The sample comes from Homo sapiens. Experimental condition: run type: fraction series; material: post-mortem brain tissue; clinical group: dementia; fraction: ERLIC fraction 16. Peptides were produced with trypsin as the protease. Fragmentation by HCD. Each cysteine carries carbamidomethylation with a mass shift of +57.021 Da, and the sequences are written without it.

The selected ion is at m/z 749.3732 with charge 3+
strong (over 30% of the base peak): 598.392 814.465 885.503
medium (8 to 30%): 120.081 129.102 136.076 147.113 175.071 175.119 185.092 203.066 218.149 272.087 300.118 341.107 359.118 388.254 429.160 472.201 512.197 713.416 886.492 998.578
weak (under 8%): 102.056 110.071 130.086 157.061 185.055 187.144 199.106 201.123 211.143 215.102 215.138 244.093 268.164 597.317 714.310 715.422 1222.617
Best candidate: DSSSLAGTPSDETLATDPLGLAK
Assignment confidence: 0.90
Next best: -
Modified residues: none
Molecular formula: C94H156N24O39
Monoisotopic mass: 2245.0962 Da
Cleavages seen: 9 of 22
From protein: Liprin-alpha-3 (PPFIA3, O75145)
Location: 785-807
Neutral mass: 2245.098 Da
Identified fragments: 102.056 is immonium E, 129.102 is y1-H2O, 130.086 is y1-NH3, 147.113 is y1, 175.071 is a2, 185.055 is b2-H2O, 185.092 is internal-PS, 187.144 is internal-TL-CO, 199.106 is internal-TP, 201.123 is y2-NH3, 203.066 is b2, 211.143 is internal-PL, 215.138 is internal-TL, 218.149 is y2, 268.164 is internal-PLG, 272.087 is b3-H2O, 300.118 is internal-PSD, 359.118 is b4-H2O, 388.254 is y4, 429.160 is internal-PSDE, 472.201 is b5-H2O, 598.392 is y6, 713.416 is y7, 814.465 is y8, 885.503 is y9, 998.578 is y10